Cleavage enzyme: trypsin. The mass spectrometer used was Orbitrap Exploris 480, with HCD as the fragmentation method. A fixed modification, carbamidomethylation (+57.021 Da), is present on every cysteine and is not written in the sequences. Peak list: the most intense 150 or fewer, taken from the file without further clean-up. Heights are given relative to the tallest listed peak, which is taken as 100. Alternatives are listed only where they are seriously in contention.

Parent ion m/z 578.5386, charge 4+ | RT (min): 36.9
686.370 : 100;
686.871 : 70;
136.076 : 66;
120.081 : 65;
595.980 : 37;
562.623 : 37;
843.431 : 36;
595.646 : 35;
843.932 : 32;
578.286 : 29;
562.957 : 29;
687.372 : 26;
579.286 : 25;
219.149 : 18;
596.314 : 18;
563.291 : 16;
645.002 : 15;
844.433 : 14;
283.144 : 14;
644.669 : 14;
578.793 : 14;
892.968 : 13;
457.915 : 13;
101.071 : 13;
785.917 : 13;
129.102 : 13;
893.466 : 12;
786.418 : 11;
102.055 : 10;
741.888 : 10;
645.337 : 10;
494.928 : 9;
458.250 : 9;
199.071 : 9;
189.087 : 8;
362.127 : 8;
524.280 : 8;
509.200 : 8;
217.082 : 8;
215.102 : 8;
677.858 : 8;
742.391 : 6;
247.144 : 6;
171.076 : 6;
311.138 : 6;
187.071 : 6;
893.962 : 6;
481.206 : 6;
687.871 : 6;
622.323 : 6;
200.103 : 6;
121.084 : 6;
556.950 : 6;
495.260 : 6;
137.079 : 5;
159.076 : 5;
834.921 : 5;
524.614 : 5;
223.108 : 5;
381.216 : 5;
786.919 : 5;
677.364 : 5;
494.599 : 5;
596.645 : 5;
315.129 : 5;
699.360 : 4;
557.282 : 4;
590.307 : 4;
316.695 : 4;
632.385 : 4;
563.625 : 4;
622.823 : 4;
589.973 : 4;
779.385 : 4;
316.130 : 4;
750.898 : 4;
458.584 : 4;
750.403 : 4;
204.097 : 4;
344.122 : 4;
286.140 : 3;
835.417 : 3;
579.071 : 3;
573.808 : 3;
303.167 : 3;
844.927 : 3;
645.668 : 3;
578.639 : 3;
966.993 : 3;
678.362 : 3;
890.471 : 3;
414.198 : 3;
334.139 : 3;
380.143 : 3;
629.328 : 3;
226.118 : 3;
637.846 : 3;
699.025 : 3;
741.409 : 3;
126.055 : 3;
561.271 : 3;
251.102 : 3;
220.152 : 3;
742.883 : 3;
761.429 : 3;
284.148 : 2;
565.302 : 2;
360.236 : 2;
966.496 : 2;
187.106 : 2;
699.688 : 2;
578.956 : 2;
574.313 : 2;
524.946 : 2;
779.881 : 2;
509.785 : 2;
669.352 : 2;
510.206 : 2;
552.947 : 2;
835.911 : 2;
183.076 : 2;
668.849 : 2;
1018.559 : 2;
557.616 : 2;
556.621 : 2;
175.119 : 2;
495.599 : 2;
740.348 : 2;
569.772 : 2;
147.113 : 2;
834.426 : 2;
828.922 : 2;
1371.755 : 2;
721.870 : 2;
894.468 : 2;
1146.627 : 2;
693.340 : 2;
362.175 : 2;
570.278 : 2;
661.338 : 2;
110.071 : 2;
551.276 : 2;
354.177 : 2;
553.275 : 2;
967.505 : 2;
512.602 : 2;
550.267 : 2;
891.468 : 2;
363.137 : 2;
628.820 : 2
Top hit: ESYFVDAQPQQKEEGSKGRK (very high)
PTMs: none
Chemical formula: C99H155N29O35
Calculated monoisotopic mass: 2310.1240 Da
Mass error: +0.5 ppm
Cleavages seen: 15 of 19
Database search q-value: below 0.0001
Identified fragments: y1+ (147.113), y3+ (360.236), y6+ (632.385), y6++ (316.695), y7+ (761.429), y7++ (381.216), y8+ (890.471), y9+ (1018.559), y9++ (509.785), y10+ (1146.627), y10++ (573.808), y11++ (637.846), y12++ (686.370), y12+++ (457.915), y13++ (750.403), y14++ (785.917), y14+++ (524.280), y15++ (843.431), y15+++ (562.623), y16++ (892.968), y16+++ (595.646), y17++ (966.496), y17+++ (644.669), y18+++ (699.025), b2+ (217.082), b3+ (380.143), y1-H2O+ (129.102), y10-NH3++ (565.302), y11-NH3++ (629.328), y12-H2O++ (677.364), y12-NH3++ (677.858), y13-NH3++ (741.888), y15-H2O++ (834.426), y15-NH3++ (834.921), b2-H2O+ (199.071), b4-H2O+ (509.200), a1+ (102.055), a2+ (189.087), internal DA-CO (159.076), internal DA (187.071), internal VD-CO (187.106), internal AQ (200.103), internal VD (215.102), internal FV-CO (219.149), internal SY-CO (223.108), internal QP (226.118), internal FV (247.144), internal SY (251.102), internal YF-CO (283.144), internal VDA (286.140), internal YF (311.138), internal DAQ (315.129), internal QPQ (354.177), internal VDAQ (414.198), imm Q (101.071), imm F (120.081), imm Y (136.076), imm F 13C (121.084), imm Y 13C (137.079), internal FV-CO 13C (220.152), internal YF-CO 13C (284.148), y12+++ 13C (458.250), y12+++ 13C2 (458.584), b4-H2O+ 13C (510.206), y14+++ 13C (524.614), y14+++ 13C2 (524.946), y15+++ 13C (562.957), y15+++ 13C2 (563.291), y15+++ 13C3 (563.625), y10++ 13C (574.313), y16+++ 13C (595.980), y16+++ 13C2 (596.314), y16+++ 13C3 (596.645), y17+++ 13C (645.002), y17+++ 13C2 (645.337), y17+++ 13C3 (645.668), y12-NH3++ 13C (678.362), y12++ 13C (686.871), y12++ 13C2 (687.372), y12++ 13C3 (687.871), y18+++ 13C (699.360), y18+++ 13C2 (699.688), y13-NH3++ 13C (742.391), y14++ 13C (786.418), y14++ 13C2 (786.919), y15-NH3++ 13C (835.417), y15++ 13C (843.932), y15++ 13C2 (844.433), y15++ 13C3 (844.927), y8+ 13C (891.468), y16++ 13C (893.466), y16++ 13C2 (893.962), y16++ 13C3 (894.468), y17++ 13C (966.993)